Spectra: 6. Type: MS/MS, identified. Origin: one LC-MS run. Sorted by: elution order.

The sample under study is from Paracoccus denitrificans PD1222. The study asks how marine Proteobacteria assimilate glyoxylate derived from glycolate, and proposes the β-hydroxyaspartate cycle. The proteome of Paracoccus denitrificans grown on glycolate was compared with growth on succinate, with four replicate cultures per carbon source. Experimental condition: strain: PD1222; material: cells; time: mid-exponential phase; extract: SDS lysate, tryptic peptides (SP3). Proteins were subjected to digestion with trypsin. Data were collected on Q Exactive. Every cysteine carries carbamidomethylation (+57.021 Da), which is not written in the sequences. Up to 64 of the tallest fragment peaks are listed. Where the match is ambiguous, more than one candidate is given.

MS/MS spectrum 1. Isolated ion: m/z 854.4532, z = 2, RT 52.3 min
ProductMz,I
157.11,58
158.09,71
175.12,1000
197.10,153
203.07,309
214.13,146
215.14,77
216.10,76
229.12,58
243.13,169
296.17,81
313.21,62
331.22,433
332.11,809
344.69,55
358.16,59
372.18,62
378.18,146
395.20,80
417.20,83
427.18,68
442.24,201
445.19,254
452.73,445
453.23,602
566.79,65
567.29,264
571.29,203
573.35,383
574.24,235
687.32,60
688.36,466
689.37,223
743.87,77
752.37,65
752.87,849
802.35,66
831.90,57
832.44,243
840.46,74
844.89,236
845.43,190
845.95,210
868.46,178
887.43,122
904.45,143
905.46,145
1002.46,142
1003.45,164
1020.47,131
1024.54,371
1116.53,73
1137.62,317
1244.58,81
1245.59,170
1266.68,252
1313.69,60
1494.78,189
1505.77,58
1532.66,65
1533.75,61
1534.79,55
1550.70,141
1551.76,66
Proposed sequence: GRVEELGVTSATIGYR (90%)
Molecular formula: C73H122N22O25
Monoisotopic mass: 1706.8951 Da
Precursor mass error: -1.9 ppm
Intensity explained: 31%
Peak labels: {"157.11": "y1-H2O", "158.09": "y1-NH3", "175.12": "y1", "197.10": "b2-NH3", "214.13": "b2", "296.17": "b3-NH3", "358.16": "int. VEE", "372.18": "int. EEL", "378.18": "y3-NH3", "395.20": "y3", "442.24": "b4", "571.29": "b5", "840.46": "b8", "845.95": "prec-NH3++", "868.46": "y8", "1024.54": "y10", "1137.62": "y11", "1266.68": "y12", "1494.78": "y14"}
Probable second peptide in the scan: SDEIEIDTDDLERR (2+, m/z 853.40): b2 203.07, y2 331.22, b3 332.11, b4 445.19, y4 573.35, b5 574.24, b6 687.32, b7 802.35, y7 904.45

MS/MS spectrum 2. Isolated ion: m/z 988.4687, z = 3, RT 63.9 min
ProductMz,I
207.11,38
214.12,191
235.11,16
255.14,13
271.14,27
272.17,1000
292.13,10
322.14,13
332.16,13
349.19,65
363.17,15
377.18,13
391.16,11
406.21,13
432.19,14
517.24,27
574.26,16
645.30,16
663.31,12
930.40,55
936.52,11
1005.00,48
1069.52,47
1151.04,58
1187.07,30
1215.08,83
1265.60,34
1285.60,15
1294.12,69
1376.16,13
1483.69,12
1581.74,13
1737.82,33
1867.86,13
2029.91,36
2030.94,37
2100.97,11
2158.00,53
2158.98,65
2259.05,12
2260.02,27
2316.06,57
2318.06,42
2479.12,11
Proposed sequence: AAAYGTGAYEGVNVRPVELDTANCPDPR (90%)
Molecular formula: C126H195N37O44S
Monoisotopic mass: 2962.3879 Da
Precursor mass error: -1.2 ppm
Intensity explained: 79%
Peak labels: {"207.11": "int. AY-CO", "214.12": "b3", "235.11": "int. AY", "255.14": "y2-NH3", "271.14": "int. GVN", "272.17": "y2", "292.13": "int. AYG", "322.14": "int. YGT", "349.19": "a4", "363.17": "int. AAYG", "377.18": "b4", "517.24": "b6-H2O", "574.26": "b7-H2O", "645.30": "b8-H2O", "663.31": "b8", "930.40": "y8", "1005.00": "y18++", "1069.52": "y19++", "1151.04": "y20++", "1215.08": "y22++", "1265.60": "y23++", "1285.60": "y24-NH3++", "1294.12": "y24++", "1483.69": "y13"}

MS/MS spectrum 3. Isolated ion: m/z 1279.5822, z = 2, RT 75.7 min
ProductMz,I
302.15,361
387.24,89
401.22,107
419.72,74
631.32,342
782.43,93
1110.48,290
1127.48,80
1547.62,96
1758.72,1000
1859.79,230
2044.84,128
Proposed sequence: IMGIVNATPDSFSDGGSYDGAEQAR (90%)
Molecular formula: C107H164N30O41S
Monoisotopic mass: 2557.1391 Da
Precursor mass error: +4.2 ppm
Intensity explained: 88%
Peak labels: {"302.15": "b3", "401.22": "int. MGIV", "631.32": "y6", "782.43": "b8-H2O", "1110.48": "y11", "1758.72": "y17", "1859.79": "y18", "2044.84": "y20"}

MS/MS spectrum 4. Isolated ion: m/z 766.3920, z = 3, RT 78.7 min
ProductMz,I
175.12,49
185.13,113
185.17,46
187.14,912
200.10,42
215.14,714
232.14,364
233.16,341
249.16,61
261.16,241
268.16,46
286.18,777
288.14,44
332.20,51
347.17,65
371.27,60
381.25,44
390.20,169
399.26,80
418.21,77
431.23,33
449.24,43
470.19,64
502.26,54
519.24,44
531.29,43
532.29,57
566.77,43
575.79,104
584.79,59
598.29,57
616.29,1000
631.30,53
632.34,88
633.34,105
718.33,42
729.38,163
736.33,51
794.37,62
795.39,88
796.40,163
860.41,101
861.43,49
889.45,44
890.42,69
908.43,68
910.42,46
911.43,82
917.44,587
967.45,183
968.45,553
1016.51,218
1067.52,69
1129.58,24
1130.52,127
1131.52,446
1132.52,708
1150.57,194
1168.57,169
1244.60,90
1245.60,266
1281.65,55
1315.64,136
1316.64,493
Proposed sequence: FLATSPGHNAATIVGMIPEGGEK (99%)
Molecular formula: C101H161N27O32S
Monoisotopic mass: 2296.1522 Da
Precursor mass error: +0.9 ppm
Intensity explained: 34%
Peak labels: {"233.16": "a2", "261.16": "b2", "288.14": "int. VGM", "332.20": "b3", "390.20": "y4", "470.19": "int. PEGGE", "519.24": "y5", "575.79": "b12-H2O++", "584.79": "b12++", "598.29": "y6-H2O", "616.29": "y6", "729.38": "y7", "860.41": "y8", "889.45": "y18++", "908.43": "b9-NH3", "917.44": "y9", "1016.51": "y10", "1067.52": "b11", "1129.58": "y11", "1150.57": "b12-H2O", "1168.57": "b12", "1281.65": "b13"}
Probable second peptide in the scan: TIALYGDYTLADGR (2+, m/z 764.89): y1 175.12, b2 215.14, y2 232.14, b3 286.18, y3 347.17, b4 399.26, y4 418.21, y5 531.29, y6 632.34, y8 910.42, y9 967.45, y10 1130.52

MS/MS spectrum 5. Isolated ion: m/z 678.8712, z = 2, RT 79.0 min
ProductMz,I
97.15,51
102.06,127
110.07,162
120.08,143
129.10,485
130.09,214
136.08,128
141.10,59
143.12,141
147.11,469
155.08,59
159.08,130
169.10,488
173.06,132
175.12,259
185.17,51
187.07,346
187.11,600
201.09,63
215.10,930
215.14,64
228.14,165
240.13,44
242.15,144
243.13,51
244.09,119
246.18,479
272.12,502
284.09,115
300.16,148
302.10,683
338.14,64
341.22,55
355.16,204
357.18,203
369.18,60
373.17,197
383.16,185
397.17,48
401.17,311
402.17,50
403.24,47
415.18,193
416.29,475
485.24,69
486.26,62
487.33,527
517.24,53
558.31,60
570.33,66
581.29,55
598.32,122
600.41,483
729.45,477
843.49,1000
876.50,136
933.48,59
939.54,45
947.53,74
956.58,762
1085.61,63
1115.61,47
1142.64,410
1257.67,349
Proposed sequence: VDGELNEIAGIVK (99%)
Molecular formula: C59H101N15O21
Monoisotopic mass: 1355.7296 Da
Precursor mass error: -1.3 ppm
Intensity explained: 80%
Peak labels: {"102.06": "immonium E", "129.10": "y1-H2O", "130.09": "y1-NH3", "147.11": "y1", "159.08": "int. GE-CO", "173.06": "int. DG", "187.07": "int. GE", "187.11": "a2", "215.10": "b2", "215.14": "int. EL-CO", "228.14": "int. LN", "242.15": "int. IAG", "243.13": "int. EL", "244.09": "int. NE", "246.18": "y2", "272.12": "b3", "284.09": "int. DGE-H2O", "300.16": "int. GEL", "302.10": "int. DGE", "341.22": "int. AGIV", "357.18": "int. ELN", "373.17": "a4", "383.16": "b4-H2O", "401.17": "b4", "415.18": "int. DGEL", "416.29": "y4", "487.33": "y5", "600.41": "y6", "729.45": "y7", "843.49": "y8", "956.58": "y9", "1085.61": "y10", "1142.64": "y11", "1257.67": "y12"}

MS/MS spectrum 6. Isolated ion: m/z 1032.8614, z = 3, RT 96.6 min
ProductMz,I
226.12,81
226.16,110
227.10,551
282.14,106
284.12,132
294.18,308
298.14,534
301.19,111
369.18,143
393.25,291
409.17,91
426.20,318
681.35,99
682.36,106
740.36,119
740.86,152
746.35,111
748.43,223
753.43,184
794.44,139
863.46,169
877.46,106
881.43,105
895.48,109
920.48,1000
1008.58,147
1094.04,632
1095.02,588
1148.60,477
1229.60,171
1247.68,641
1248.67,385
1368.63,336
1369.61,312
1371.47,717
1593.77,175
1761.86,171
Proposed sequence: TLPTTGPQVICGPGENAGVVDIGDGQAVVFK (90%)
Molecular formula: C135H218N36O45S
Monoisotopic mass: 3095.5598 Da
Precursor mass error: +0.8 ppm
Intensity explained: 35%
Peak labels: {"284.12": "int. PGE", "294.18": "y2", "393.25": "y3", "748.43": "y7", "863.46": "y8", "877.46": "b9-H2O", "895.48": "b9", "920.48": "y9", "1008.58": "b10", "1148.60": "y11", "1247.68": "y12"}